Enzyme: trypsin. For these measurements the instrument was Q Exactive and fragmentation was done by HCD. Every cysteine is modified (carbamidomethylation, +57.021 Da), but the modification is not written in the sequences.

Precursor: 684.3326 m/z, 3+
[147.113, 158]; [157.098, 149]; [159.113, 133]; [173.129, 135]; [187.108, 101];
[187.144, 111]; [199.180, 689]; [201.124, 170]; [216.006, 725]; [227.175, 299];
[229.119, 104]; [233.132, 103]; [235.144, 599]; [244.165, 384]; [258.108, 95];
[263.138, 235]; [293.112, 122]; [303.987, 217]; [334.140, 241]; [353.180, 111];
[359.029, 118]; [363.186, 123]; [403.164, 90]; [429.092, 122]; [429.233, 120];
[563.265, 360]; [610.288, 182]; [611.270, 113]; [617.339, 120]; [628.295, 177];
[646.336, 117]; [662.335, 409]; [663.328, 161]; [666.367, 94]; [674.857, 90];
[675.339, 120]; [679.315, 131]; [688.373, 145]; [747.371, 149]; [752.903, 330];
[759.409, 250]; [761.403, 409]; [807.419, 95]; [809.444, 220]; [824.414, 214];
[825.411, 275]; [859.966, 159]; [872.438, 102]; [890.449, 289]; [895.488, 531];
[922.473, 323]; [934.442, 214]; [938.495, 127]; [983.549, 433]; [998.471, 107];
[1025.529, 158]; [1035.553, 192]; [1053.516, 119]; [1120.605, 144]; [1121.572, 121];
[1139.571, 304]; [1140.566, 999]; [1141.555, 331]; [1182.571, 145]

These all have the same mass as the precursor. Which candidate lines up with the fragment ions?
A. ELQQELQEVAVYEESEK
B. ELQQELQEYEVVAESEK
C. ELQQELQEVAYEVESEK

Pick B, ELQQELQEYEVVAESEK. In terms of matched b and y ions, the counts are 6 for A, 10 for B and 6 for C.

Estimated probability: 99%
Identified fragments:
- y_1+, 147.113
- b_3-H2O+, 353.180
- y_3+, 363.186
- y_5+, 563.265
- b_5-H2O+, 610.288
- b_5-NH3+, 611.270
- b_5+, 628.295
- y_6+, 662.335
- y_7+, 761.403
- y_8-H2O+, 872.438
- y_8+, 890.449
- b_8+, 998.471
- y_9+, 1053.516
- y_10+, 1182.571
Apparently also in the isolation window: SVM(ox)LYAAEMIPK (2+), giving b_2+ 187.108, y_2+ 244.165, y_6+ 688.373, y_7+ 759.409, y_8+ 922.473, y_9+ 1035.553